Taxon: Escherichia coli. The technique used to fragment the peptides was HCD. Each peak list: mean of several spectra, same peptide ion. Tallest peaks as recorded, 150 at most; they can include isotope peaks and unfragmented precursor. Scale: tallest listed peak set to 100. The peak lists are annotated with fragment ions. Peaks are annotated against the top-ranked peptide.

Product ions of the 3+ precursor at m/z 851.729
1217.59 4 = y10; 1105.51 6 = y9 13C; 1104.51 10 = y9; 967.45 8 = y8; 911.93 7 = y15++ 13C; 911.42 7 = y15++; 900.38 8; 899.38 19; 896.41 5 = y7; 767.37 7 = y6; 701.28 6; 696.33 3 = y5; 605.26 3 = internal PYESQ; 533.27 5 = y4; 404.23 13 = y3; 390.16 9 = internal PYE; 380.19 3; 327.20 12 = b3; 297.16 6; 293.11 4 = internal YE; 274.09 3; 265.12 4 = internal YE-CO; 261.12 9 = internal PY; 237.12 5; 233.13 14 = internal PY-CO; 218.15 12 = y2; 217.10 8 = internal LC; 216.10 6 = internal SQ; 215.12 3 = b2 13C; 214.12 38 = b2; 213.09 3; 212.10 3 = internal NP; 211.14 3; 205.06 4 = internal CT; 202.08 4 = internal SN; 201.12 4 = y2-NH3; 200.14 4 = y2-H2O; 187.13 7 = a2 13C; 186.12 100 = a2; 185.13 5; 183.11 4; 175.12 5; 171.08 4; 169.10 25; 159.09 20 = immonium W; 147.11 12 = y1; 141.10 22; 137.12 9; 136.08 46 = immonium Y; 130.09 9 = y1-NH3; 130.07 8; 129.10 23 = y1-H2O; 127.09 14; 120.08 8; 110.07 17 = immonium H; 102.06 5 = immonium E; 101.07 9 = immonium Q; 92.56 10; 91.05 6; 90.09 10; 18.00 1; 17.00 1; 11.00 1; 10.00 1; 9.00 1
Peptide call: NVLCTSNPYESQLHAEAYEWAK
Assignment confidence: 0.99
Mods: none | Molecular formula: C113H165N29O37S | Share of listed intensity explained: 71% | Backbone bonds with an ion: 13 of 21 | Protein: Sulfite reductase [NADPH] hemoprotein beta-component (cysI, P17846) | Order taken from the database: N1-V2, C4-N7, P8-Q12